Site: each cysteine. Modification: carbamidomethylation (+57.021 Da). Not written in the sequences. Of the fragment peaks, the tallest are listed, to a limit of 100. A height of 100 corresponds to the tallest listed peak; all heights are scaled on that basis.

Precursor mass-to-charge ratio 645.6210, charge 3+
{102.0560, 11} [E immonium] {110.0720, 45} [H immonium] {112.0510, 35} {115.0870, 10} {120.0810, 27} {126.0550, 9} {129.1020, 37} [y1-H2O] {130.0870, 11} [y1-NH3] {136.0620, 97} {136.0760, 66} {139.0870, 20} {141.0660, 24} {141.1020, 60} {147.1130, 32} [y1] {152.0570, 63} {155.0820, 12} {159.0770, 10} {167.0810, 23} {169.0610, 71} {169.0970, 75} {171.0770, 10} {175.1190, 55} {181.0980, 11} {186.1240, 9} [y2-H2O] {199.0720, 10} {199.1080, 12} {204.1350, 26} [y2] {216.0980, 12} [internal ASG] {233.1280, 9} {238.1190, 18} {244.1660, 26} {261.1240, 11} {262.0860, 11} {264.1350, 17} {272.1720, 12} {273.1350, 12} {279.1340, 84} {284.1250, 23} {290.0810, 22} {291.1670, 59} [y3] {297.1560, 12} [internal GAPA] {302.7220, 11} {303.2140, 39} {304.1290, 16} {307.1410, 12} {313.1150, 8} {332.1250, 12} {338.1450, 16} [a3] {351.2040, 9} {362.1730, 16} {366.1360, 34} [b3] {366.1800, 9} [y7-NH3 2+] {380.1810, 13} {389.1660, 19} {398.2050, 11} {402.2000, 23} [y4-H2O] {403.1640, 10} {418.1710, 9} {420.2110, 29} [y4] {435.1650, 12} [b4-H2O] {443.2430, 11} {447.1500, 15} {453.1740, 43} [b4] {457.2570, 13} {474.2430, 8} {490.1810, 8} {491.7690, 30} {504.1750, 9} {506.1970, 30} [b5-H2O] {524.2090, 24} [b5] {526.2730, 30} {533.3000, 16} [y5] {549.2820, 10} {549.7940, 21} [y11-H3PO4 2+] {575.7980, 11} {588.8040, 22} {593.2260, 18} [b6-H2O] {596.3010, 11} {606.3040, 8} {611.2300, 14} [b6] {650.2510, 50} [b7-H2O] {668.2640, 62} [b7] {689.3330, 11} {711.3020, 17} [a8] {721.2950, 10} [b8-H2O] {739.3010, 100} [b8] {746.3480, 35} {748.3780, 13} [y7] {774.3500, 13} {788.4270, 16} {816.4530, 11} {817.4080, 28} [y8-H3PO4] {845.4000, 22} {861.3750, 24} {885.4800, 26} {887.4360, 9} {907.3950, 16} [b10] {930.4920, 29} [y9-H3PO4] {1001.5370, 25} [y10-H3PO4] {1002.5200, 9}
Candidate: [Acetyl]-ADHSASGAPALS[Phospho]TNIESGK
Probability correct: 90%
Other contenders: [Acetyl]-ADHSASGAPALST[Phospho]NIESGK, 10%
The doubt is over which residue is modified.
Mods: acetylation on the N-terminus and phosphorylation on S12
Monoisotopic mass: 1933.8419 Da
Precursor error: -0.4 ppm
Intensity explained: 37%
Bonds covered: 13 of 18
Source protein: Plasma membrane ATPase (pma-1, P07038)
Location: 2-20
Measured neutral mass: 1933.841 Da
Order taken from the database: A1-H3, P9-A10, L11-S12, T13-N14

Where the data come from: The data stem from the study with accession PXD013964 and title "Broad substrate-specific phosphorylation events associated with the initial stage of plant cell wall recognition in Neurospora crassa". The specimen is from Neurospora crassa. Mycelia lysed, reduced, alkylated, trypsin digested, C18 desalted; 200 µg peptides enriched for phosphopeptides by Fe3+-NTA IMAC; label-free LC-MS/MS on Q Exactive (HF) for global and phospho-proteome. Experimental condition: strain: FGSC 2489; genotype: wild type; medium: Vogel's salts, pre-grown on 2% sucrose; treatment: glucomannodextrins; dose: 2 mM; time: 2 minute; extract: IMAC phosphopeptide enrichment. For digestion, trypsin was used.